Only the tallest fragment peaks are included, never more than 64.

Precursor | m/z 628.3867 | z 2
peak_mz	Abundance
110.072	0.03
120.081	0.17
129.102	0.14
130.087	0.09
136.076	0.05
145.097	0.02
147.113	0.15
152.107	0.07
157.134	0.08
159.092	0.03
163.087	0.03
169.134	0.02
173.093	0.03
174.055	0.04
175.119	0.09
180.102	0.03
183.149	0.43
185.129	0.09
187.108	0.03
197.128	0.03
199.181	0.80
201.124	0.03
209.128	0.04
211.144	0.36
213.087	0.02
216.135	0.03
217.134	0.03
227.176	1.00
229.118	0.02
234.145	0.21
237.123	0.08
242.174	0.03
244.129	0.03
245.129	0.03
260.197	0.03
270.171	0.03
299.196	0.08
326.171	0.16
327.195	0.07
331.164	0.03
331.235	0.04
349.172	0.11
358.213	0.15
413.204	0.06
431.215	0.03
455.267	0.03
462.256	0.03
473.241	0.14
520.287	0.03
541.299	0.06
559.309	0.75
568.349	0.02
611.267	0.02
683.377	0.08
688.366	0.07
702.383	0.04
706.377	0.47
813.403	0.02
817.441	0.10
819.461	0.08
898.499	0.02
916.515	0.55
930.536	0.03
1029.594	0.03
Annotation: 147.11: y1 +K | 234.15: y2 +S | 349.17: y3 +D | 462.26: y4 +L | 559.31: y5 +P | 706.38: y6 +F | 819.46: y7 +I | 916.52: y8 +P | 1029.59: y9 +I | 227.18: b2 +IL | 129.10: y1-H2O | 130.09: y1-NH3 | 216.14: y2-H2O | 331.16: y3-H2O | 541.30: y5-H2O | 688.37: y6-H2O | 898.50: y8-H2O | 199.18: a2 | 183.15: internal IP-CO | 201.12: internal LD-CO | 211.14: internal IP | 217.13: internal FP-CO | 229.12: internal LD | 245.13: internal FP | 326.17: internal PLD | 358.21: internal PIF | 413.20: internal PLDS | 455.27: internal PIFP | 473.24: internal FPLD | 568.35: internal PIFPL | 683.38: internal PIFPLD | 120.08: imm F
Sequence: ILIPIFPLDSK (confidence 99%)
Calculated mass: 1254.7588 Da | Error: +0.1 ppm | Intensity explained: 82% | Bond coverage: 9 of 10

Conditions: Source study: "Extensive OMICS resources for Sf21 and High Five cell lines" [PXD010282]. The study's record names Spodoptera frugiperda and Trichoplusia ni. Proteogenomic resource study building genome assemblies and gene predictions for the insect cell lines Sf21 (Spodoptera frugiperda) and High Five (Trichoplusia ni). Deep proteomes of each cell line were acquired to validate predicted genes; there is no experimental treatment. Conditions of this sample: strain: Sf21; material: cells; extract: tryptic peptides, high pH reversed-phase prefractionated; method: MaxQuant Andromeda peak list, HCD FTMS. The digest was prepared with trypsin. Charge deconvolution was applied to those fragments whose charge was readable.